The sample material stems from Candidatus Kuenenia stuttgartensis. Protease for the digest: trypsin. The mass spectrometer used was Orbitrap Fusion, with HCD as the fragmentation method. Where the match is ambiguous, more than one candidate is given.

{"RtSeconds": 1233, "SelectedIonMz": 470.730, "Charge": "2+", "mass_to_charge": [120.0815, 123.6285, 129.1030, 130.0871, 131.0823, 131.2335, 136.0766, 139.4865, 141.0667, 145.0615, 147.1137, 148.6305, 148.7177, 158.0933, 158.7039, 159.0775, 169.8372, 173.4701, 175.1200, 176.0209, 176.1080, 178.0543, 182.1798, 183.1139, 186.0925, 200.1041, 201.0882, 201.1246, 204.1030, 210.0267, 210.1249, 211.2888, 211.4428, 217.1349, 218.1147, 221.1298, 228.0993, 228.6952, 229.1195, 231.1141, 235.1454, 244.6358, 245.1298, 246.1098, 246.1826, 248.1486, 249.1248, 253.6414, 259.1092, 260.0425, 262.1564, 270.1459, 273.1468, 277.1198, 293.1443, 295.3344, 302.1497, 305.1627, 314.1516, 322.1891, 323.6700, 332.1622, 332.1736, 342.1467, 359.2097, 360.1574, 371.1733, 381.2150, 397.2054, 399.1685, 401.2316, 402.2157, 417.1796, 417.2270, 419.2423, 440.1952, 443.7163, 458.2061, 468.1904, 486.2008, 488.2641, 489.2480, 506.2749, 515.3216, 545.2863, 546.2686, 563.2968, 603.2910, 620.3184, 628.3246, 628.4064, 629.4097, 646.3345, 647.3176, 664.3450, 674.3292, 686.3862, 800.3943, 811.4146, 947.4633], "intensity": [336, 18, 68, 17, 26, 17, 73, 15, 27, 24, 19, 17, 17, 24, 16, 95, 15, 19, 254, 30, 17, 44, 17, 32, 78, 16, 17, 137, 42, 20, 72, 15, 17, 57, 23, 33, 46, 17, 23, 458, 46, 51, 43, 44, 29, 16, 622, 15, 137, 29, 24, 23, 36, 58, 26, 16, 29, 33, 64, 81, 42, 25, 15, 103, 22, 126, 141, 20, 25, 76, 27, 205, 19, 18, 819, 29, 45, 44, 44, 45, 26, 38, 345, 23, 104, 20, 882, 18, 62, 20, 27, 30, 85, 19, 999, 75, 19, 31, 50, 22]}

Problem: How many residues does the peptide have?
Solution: 8 amino acid residues.

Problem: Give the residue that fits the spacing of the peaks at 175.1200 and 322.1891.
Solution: The observed gap, 147.0691, agrees with the residue mass of phenylalanine (F), 147.0684.

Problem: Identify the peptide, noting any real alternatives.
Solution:
* EFTGSPFR, 0.99

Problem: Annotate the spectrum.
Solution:
175.1200  y1
322.1891  y2
419.2423  y3
506.2749  y4
253.6414  y4++
563.2968  y5
664.3450  y6
811.4146  y7
277.1198  b2
158.0933  y1-NH3
305.1627  y2-NH3
401.2316  y3-H2O
402.2157  y3-NH3
488.2641  y4-H2O
489.2480  y4-NH3
244.6358  y4-H2O++
245.1298  y4-NH3++
545.2863  y5-H2O
546.2686  y5-NH3
273.1468  y5-H2O++
646.3345  y6-H2O
647.3176  y6-NH3
323.6700  y6-H2O++
397.2054  y7-H2O++
259.1092  b2-H2O
360.1574  b3-H2O
417.1796  b4-H2O
249.1248  a2
131.0823  TG-CO internal
141.0667  TG-H2O internal
145.0615  GS internal
159.0775  TG internal
228.0993  TGS-H2O internal
246.1098  TGS internal
314.1516  SPF-H2O internal
332.1622  SPF internal
120.0815  imm F

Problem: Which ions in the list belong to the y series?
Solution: y1, y2, y3, y4, y5, y6 and y7.